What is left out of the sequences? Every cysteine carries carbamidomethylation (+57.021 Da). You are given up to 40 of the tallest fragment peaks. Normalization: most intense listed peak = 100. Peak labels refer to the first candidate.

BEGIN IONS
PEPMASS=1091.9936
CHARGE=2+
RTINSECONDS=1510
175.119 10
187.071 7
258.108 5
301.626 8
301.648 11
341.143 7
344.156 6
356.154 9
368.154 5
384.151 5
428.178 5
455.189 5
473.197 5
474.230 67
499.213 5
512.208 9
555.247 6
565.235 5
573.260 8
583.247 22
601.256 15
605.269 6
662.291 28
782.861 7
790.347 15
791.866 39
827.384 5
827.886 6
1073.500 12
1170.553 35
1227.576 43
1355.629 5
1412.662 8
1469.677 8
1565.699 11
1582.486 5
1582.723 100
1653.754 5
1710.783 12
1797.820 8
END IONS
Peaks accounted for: 175.12 y1 +R | 474.23 y4 +P[+15.9949]GE | 605.27 y5 +M | 662.29 y6 +G | 790.35 y7 +Q | 1073.50 y10 +P[+15.9949]GL | 1170.55 y11 +P | 1227.58 y12 +G | 1355.63 y13 +Q | 1412.66 y14 +G | 1469.68 y15 +G | 1582.72 y16 +P[+15.9949] | 791.87 y16++ | 1653.75 y17 +A | 827.38 y17++ | 1710.78 y18 +G | 1797.82 y19 +S | 187.07 b2 +GE | 258.11 b3 +A | 473.20 b6 +GAS | 601.26 b8 +GA | 344.16 y3-NH3 | 1565.70 y16-NH3 | 782.86 y16-H2O++ | 368.15 b5-H2O | 455.19 b6-H2O | 512.21 b7-H2O | 583.25 b8-H2O | 573.26 a8 | 356.15 P[+15.9949]GGQ internal | 827.89 y17++ 13C
First choice: GEAGASGAP[+15.9949]GGQGPP[+15.9949]GLQGMP[+15.9949]GER 0.75

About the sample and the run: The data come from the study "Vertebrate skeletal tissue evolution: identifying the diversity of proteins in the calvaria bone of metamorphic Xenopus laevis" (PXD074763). This one is from Xenopus laevis. Sample details: material: calvaria bone (frontoparietal); time: stage NF60 (metamorphic tadpole). Digestion enzyme: trypsin. The measurements used Q Exactive HF-X as the mass spectrometer and HCD for fragmentation.